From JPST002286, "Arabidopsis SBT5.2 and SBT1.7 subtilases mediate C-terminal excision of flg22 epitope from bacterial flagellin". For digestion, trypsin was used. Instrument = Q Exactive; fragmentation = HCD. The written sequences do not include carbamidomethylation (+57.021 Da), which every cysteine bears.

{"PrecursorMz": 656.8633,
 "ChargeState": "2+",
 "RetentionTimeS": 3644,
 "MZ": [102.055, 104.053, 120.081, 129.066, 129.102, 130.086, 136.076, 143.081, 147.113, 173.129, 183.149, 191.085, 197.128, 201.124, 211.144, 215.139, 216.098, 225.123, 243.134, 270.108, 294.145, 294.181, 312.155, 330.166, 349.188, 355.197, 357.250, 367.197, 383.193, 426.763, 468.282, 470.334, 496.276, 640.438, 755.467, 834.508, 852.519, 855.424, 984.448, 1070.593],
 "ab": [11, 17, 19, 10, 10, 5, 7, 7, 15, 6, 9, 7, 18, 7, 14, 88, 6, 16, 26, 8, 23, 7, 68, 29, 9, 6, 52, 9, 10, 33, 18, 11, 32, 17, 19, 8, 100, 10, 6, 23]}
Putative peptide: EISMPN(+0.98)GLLPLK (0.99)
Formula: C59H101N13O18S | Theoretical neutral mass: 1311.7108 Da | Precursor mass error: +0.9 ppm | Bond coverage: 8 of 11 | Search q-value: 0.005 | Neutral mass: 1311.712 Da
Ions assigned: {"147.113": "y1+", "357.250": "y3+", "470.334": "y4+", "640.438": "y6+", "755.467": "y7+", "852.519": "y8+", "426.763": "y8++", "1070.593": "y10+", "243.134": "b2+", "330.166": "b3+", "129.102": "y1-H2O+", "130.086": "y1-NH3+", "225.123": "b2-H2O+", "312.155": "b3-H2O+", "102.055": "a1+", "215.139": "a2+", "173.129": "int(IS-CO)", "183.149": "int(LP-CO)", "201.124": "int(IS)", "211.144": "int(LP)", "270.108": "int(PN(+0.98)G)", "383.193": "int(PN(+0.98)GL)", "496.276": "int(PN(+0.98)GLL)", "104.053": "imm M"}